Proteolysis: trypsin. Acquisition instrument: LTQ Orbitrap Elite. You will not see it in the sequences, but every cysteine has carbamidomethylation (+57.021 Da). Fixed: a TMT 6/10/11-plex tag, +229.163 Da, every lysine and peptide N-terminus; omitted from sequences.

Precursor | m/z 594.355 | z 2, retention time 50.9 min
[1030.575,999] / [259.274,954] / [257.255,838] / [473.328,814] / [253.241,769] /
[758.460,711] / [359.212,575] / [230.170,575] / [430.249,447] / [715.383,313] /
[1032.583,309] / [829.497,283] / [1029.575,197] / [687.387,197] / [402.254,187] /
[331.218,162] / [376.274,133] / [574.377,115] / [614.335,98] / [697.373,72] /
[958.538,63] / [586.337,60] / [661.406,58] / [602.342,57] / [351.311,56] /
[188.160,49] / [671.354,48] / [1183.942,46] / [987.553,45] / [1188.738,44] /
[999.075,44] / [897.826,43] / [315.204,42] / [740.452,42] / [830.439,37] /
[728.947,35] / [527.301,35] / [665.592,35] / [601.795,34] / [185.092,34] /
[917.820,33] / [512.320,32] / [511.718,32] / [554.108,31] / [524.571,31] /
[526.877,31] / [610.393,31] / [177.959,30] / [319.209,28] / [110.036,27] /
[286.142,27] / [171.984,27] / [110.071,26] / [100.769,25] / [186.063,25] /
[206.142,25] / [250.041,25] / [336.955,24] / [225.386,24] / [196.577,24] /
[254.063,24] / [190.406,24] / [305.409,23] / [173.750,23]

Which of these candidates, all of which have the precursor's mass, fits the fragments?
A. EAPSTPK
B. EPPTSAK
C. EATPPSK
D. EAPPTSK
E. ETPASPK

A, namely EAPSTPK.

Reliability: 99%
Peaks accounted for:
y1: 376.274
y2: 473.328
y3: 574.377
y4: 661.406
y5: 758.460
y6: 829.497
b1: 359.212
b2: 430.249
b3: 527.301
b4: 614.335
b5: 715.383
y5-H2O: 740.452
b5-H2O: 697.373
a1: 331.218
a2: 402.254
a4: 586.337
a5: 687.387
int(PST): 286.142
intact tag: 230.170